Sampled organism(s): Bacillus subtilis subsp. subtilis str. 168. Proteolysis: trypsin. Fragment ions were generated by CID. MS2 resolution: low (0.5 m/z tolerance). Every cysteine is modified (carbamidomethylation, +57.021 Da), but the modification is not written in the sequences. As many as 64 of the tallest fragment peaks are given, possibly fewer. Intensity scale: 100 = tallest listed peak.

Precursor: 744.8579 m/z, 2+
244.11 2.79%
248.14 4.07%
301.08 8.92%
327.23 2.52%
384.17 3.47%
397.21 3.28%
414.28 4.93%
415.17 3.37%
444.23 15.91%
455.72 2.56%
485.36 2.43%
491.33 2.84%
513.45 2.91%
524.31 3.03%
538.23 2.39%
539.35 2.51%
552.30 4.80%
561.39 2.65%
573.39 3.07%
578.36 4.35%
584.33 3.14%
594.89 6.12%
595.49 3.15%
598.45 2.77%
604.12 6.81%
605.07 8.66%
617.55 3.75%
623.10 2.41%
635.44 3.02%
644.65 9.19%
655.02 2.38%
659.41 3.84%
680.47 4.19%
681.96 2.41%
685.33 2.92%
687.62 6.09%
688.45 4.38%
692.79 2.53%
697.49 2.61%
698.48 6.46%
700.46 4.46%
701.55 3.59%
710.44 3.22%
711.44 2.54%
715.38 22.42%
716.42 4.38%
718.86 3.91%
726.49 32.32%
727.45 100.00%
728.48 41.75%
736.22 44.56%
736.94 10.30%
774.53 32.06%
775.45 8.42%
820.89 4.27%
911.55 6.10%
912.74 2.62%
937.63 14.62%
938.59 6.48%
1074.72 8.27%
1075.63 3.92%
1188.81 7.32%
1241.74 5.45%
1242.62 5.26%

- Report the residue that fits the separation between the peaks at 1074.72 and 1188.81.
  The gap is 114.09, which matches asparagine (N), residue mass 114.04.

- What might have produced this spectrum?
  NSVNHYPVSNETK (almost certain, 99%)

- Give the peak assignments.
  736.22,precursor-H2O^2+
774.53,y7
715.38,b6
937.63,y8
644.65,y11^2+
301.08,b3
775.45,y7 M+1
1074.72,y9
1188.81,y10
938.59,y8 M+1
698.48,b6-NH3
911.55,b8
1241.74,b11
1242.62,b11 M+1
552.30,b5
716.42,b6 M+1
578.36,y5
248.14,y2
1075.63,y9 M+1
659.41,y6-H2O
397.21,b4-H2O
524.31,a5
491.33,y4
561.39,y5-NH3
912.74,b8 M+1
697.49,b6-H2O

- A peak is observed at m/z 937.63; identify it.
  m/z 937.63 corresponds to y8, i.e. the last 8 residues (YPVSNETK), charge 1+.